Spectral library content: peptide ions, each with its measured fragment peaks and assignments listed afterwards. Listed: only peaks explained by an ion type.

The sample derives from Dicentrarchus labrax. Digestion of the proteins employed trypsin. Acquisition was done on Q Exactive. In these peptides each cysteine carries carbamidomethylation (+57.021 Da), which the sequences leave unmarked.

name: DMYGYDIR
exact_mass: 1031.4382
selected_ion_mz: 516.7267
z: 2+
data:
  86.097: 43  # imm L/I
  88.040: 7  # a(1)
  104.053: 10  # imm M
  112.087: 2  # imm R-NH3
  136.076: 100  # imm Y
  158.093: 3  # y(1)-NH3
  175.119: 20  # y(1)
  193.097: 5  # int. YG-CO
  201.123: 4  # int. DI-CO
  219.080: 86  # a(2)
  221.092: 5  # int. YG
  229.064: 6  # b(2)-H2O
  229.118: 3  # int. DI
  247.075: 23  # b(2)
  271.176: 6  # y(2)-NH3
  288.203: 95  # y(2)
  336.119: 7  # int. GYD
  386.205: 2  # y(3)-NH3
  403.229: 6  # y(3)
  499.182: 4  # int. YGYD
  566.294: 8  # y(4)
  606.285: 2  # y(5)-NH3
  623.315: 43  # y(5)
  786.378: 31  # y(6)
Confidence: 99%

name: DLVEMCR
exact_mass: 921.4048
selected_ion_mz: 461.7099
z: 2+
data:
  72.082: 66  # imm V
  84.045: 5  # imm E-H2O
  86.097: 49  # imm L/I
  88.040: 5  # a(1)
  102.055: 3  # imm E
  104.053: 4  # imm M
  112.087: 2  # imm R-NH3
  133.043: 3  # imm C(cam)
  158.092: 3  # y(1)-NH3
  175.119: 14  # y(1)
  201.123: 100  # a(2)
  229.118: 43  # b(2)
  318.124: 8  # y(2)-NH3
  335.149: 5  # y(2)
  449.163: 3  # y(3)-NH3
  466.190: 17  # y(3)
  577.222: 5  # y(4)-H2O
  595.233: 38  # y(4)
  694.301: 22  # y(5)
Confidence: 99%

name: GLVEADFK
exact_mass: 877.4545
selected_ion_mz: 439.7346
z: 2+
data:
  72.081: 100  # imm V
  84.045: 7  # imm E-H2O
  84.081: 6  # imm K-NH3
  86.097: 70  # imm L/I
  88.040: 5  # imm D
  102.055: 5  # imm E
  120.081: 11  # imm F
  129.102: 13  # y(1)-H2O
  130.086: 4  # y(1)-NH3
  143.118: 90  # a(2)
  147.113: 11  # y(1)
  171.113: 25  # b(2)
  201.123: 13  # int. VE-CO
  229.118: 16  # int. VE
  270.181: 2  # b(3)
  276.170: 4  # y(2)-H2O
  294.181: 36  # y(2)
  298.103: 7  # int. EAD-H2O
  300.155: 3  # int. VEA
  316.114: 8  # int. EAD
  409.208: 6  # y(3)
  415.182: 5  # int. VEAD
  463.183: 2  # int. EADF
  480.245: 14  # y(4)
  591.277: 5  # y(5)-H2O
  609.287: 17  # y(5)
  708.355: 12  # y(6)
Confidence: 99%

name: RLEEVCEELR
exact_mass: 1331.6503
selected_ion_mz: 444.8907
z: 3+
data:
  102.055: 13  # imm E
  112.087: 4  # imm R-NH3
  133.043: 30  # imm C(cam)
  157.108: 3  # y(1)-H2O
  158.092: 5  # y(1)-NH3
  175.119: 21  # y(1)
  241.082: 3  # int. EE-H2O
  242.197: 2  # a(2)
  259.092: 2  # int. EE
  262.085: 3  # int. CE-CO
  270.192: 9  # b(2)
  271.176: 5  # y(2)-NH3
  288.203: 29  # y(2)
  290.080: 4  # int. CE
  344.657: 4  # y(5)-H2O++
  353.662: 4  # y(5)++
  371.240: 4  # a(3)
  381.224: 3  # b(3)-H2O
  382.208: 4  # b(3)-NH3
  399.234: 26  # b(3)
  417.245: 20  # y(3)
  419.122: 4  # int. CEE
  500.282: 23  # a(4)
  510.267: 4  # b(4)-H2O
  511.247: 3  # b(4)-NH3
  528.277: 100  # b(4)
  546.287: 40  # y(4)
  599.350: 15  # a(5)
  609.335: 4  # b(5)-H2O
  627.345: 26  # b(5)
  688.308: 4  # y(5)-H2O
  689.292: 5  # y(5)-NH3
  706.317: 44  # y(5)
  787.375: 3  # b(6)
  805.386: 2  # y(6)
Confidence: 99%